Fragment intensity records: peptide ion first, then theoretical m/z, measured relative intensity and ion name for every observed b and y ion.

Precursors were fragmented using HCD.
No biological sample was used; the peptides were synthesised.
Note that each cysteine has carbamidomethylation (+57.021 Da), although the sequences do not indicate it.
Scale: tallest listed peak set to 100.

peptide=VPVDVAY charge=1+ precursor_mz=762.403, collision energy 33
197.128; 33% b2,
253.118; 7% y2,
296.197; 7% b3,
411.224; 100% b4,
510.292; 22% b5,
581.329; 9% b6,
663.335; 9% y6

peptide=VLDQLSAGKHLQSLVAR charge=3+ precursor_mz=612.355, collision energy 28
175.119; 8% y1,
213.160; 25% b2,
246.156; 3% y2,
328.187; 9% b3,
345.224; 6% y3,
393.745; 2% y7²⁺,
456.245; 8% b4,
462.275; 11% y8²⁺,
526.322; 2% y9²⁺,
545.341; 8% y5,
554.833; 9% y10²⁺,
569.329; 6% b5,
581.833; 2% b11²⁺,
590.352; 12% y11²⁺,
633.867; 68% y12²⁺,
673.399; 12% y6,
689.378; 3% b13²⁺,
690.410; 38% y13²⁺,
745.920; 18% b14²⁺,
754.439; 18% y14²⁺,
786.483; 6% y7,
811.952; 100% y15²⁺,
868.494; 12% y16²⁺,
923.542; 11% y8,
1108.659; 3% y10,
1379.812; 2% y13

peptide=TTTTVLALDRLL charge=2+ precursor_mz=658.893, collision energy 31
203.103; 22% b2,
245.186; 3% y2,
304.150; 2% b3,
401.287; 10% y3,
405.198; 6% b4,
504.266; 6% b5,
516.314; 20% y4,
536.803; 3% b10²⁺,
617.350; 2% b6,
629.398; 32% y5,
688.388; 1% b7,
700.435; 67% y6,
813.519; 100% y7,
912.588; 25% y8,
1013.635; 18% y9,
1072.600; 4% b10,
1114.683; 20% y10,
1185.684; 1% b11

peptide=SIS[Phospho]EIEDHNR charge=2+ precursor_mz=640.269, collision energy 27
175.119; 11% y1,
201.123; 28% b2,
289.162; 18% y2,
368.122; 7% b3,
392.191; 8% y6²⁺,
426.221; 43% y3,
456.712; 10% y7²⁺,
497.164; 7% b4,
540.211; 32% y8²⁺,
541.248; 40% y4,
610.248; 3% b5,
670.290; 100% y5,
783.374; 58% y6,
912.417; 31% y7,
991.377; 2% b8,
1079.415; 28% y8,
1105.420; 2% b9